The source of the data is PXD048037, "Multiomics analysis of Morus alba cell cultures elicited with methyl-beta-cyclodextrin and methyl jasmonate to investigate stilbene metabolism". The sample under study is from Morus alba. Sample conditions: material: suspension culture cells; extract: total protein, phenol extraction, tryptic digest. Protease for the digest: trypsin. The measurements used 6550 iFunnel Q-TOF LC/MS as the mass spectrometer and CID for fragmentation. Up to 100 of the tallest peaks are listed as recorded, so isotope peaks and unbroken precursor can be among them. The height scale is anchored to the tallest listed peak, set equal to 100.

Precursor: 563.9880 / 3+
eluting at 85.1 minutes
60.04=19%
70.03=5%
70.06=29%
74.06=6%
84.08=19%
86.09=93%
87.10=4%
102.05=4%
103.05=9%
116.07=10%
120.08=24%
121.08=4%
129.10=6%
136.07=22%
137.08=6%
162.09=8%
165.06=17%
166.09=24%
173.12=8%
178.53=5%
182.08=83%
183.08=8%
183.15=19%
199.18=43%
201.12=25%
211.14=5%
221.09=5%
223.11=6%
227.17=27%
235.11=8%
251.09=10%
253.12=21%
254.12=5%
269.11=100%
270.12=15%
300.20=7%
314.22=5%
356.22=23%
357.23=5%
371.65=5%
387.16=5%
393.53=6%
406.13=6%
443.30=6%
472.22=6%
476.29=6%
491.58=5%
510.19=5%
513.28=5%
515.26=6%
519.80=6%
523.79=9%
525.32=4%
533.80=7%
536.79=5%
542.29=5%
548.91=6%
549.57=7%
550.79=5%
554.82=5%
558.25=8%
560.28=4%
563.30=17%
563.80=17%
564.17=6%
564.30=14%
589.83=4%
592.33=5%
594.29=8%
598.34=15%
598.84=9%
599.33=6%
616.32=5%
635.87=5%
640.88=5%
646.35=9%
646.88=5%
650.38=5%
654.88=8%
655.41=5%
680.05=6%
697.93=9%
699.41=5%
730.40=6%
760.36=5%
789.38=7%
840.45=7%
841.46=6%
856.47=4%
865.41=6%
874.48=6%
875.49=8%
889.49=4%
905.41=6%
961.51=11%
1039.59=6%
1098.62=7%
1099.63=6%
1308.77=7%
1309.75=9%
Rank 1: LLEPIKEQFPIISY
How sure: 70%
Competing matches: LLEPIKEQFPILSY - 25%
I/L variants: identical fragment masses.
Precursor neutral mass: 1688.942 Da
Matched peaks (best match): y1 +Y at 182.08, y2 +S at 269.11, y5 +PII at 592.33, b2 +LL at 227.17, b3 +E at 356.22, b9 at 1098.62, b10 2+ +P at 598.34, b11 +I at 1308.77, b11 2+ at 654.88, b10-NH3 2+ at 589.83, a2 at 199.18, immonium S at 60.04, immonium P at 70.06, immonium L/I at 86.09, immonium F at 120.08, immonium Y at 136.07, immonium Y isotope at 137.08, y1 isotope at 183.08, y2 isotope at 270.12, b10 2+ isotope at 598.84, b9 isotope at 1099.63